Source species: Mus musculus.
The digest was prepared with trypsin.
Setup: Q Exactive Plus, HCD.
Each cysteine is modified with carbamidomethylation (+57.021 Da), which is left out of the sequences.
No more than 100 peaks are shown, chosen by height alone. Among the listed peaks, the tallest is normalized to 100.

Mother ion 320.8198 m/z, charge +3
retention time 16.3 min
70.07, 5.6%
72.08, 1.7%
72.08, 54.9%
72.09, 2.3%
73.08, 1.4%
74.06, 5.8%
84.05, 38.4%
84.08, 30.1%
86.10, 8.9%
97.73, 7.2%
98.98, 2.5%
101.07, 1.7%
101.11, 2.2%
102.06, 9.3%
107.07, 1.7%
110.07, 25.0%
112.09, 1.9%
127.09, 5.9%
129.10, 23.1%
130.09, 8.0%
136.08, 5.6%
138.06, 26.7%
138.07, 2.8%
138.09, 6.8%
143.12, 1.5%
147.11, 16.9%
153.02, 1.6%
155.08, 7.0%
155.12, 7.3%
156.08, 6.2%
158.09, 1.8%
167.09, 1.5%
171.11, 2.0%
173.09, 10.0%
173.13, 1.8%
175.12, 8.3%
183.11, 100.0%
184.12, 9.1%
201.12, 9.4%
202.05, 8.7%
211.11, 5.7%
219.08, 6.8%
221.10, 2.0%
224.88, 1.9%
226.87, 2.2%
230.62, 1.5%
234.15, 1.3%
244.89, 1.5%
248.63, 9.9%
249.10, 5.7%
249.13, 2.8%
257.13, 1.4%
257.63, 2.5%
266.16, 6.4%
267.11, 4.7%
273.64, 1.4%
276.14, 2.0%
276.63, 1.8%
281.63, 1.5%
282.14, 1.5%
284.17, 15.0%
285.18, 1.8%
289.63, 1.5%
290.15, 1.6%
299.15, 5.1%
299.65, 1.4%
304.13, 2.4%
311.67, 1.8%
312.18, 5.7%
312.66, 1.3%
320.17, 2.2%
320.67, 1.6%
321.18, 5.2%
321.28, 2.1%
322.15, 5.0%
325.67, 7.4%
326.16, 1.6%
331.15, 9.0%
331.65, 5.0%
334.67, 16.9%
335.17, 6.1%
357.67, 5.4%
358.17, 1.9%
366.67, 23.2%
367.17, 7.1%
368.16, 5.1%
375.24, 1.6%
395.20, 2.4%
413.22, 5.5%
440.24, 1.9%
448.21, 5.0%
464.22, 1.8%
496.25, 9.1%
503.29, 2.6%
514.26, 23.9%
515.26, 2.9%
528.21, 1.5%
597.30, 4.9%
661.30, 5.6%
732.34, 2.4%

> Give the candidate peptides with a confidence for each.
EVAM[Oxidation]TEHK
Estimated confidence: 99%
Not ruled out: none in contention

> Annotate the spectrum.
- y1, 147.11
- y1^2, 74.06
- y2, 284.17
- y3, 413.22
- y4, 514.26
- y4^2, 257.63
- y5, 661.30
- y5^2, 331.15
- y5^3, 221.10
- y6, 732.34
- y6^2, 366.67
- y1-H2O, 129.10
- y1-NH3, 130.09
- y2-H2O, 266.16
- y3-H2O, 395.20
- y4-H2O, 496.25
- y4-H2O^2, 248.63
- y5-CH4SO, 597.30
- y5-CH4SO^2, 299.15
- y6-CH4SO^2, 334.67
- y6-H2O^2, 357.67
- b2-H2O, 211.11
- b3-H2O, 282.14
- a1, 102.06
- a2, 201.12
- int(TEH), 368.16
- V immonium, 72.08
- E-H2O immonium, 84.05
- K-NH3 immonium, 84.08
- K immonium, 101.11
- H immonium, 110.07
- V immonium+i, 73.08
- y4-H2O^2+i, 249.13
- y2+i, 285.18
- y5-CH4SO^2+i, 299.65
- y5^2+i, 331.65
- y6-CH4SO^2+i, 335.17
- y6-H2O^2+i, 358.17
- y6^2+i, 367.17
- y4+i, 515.26